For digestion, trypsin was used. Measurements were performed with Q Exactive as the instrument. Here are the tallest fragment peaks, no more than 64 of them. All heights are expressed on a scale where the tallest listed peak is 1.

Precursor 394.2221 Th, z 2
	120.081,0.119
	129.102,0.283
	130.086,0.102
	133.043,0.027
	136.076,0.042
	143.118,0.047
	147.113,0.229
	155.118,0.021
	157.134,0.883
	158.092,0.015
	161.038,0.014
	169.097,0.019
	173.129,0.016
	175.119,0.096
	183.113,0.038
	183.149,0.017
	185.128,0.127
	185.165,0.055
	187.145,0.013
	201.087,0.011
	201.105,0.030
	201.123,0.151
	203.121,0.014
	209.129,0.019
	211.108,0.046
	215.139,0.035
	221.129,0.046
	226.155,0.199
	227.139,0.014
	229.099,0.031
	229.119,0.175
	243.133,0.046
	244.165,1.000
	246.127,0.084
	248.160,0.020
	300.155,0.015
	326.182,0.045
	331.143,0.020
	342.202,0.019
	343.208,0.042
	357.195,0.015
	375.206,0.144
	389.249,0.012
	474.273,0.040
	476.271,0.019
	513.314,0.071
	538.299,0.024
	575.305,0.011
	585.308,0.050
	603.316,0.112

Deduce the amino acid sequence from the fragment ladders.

At charge 2+, a precursor m/z of 394.2221 gives a neutral mass of 786.430 Da.

The y ions, taken from the C-terminus, build up from water plus a proton (19.018):
y1 147.113: +128.095 = K
y2 244.165: +97.052 = P
y3 375.206: +131.041 = M
y4 474.273: +99.067 = V
y5 603.316: +129.043 = E
Last y -> MH+ (whole peptide): 184.12 = perhaps A + L/I (order unknown)

Together the steps give [gap 184.12]EVMPK, with each open stretch written as its mass.

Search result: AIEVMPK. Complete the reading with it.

AI accounts for the 184.12 gap (calc. 184.121).
The whole peptide comes to 786.431 Da, against 786.430 measured.

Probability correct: 99%
Annotated peaks: 147.113 (y1+), 244.165 (y2+), 375.206 (y3+), 474.273 (y4+), 603.316 (y5+), 185.128 (b2+), 129.102 (y1-H2O+), 130.086 (y1-NH3+), 226.155 (y2-H2O+), 227.139 (y2-NH3+), 357.195 (y3-H2O+), 585.308 (y5-H2O+), 157.134 (a2+), 201.105 (int(MP-CO)), 201.123 (int(EV-CO)), 211.108 (int(EV-H2O)), 215.139 (int(IE-CO)), 229.099 (int(MP)), 229.119 (int(EV)), 243.133 (int(IE)), 342.202 (int(IEV))